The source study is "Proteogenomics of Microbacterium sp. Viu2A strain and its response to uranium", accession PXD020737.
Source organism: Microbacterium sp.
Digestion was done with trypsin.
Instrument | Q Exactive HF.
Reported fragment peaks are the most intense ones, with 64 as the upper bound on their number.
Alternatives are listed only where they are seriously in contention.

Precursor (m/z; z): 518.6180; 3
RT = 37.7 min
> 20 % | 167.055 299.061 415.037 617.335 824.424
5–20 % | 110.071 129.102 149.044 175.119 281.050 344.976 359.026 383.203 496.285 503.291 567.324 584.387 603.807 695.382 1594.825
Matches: {"RPELAQEINEAKR": "very high, 99%"}
Modified residues: none; Monoisotopic mass: 1552.8322 Da; Share of listed intensity explained: 36%; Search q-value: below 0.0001; From protein: Glycerol-3-phosphate dehydrogenase [NAD(P)+] (gpsA, A0AAJ5SL08); Protein positions: 42-54; Neutral mass: 1552.832 Da
Assignments: 175.119 y1; 383.203 b3; 496.285 b4; 503.291 y4; 567.324 b5; 617.335 y5; 695.382 b6; 824.424 b7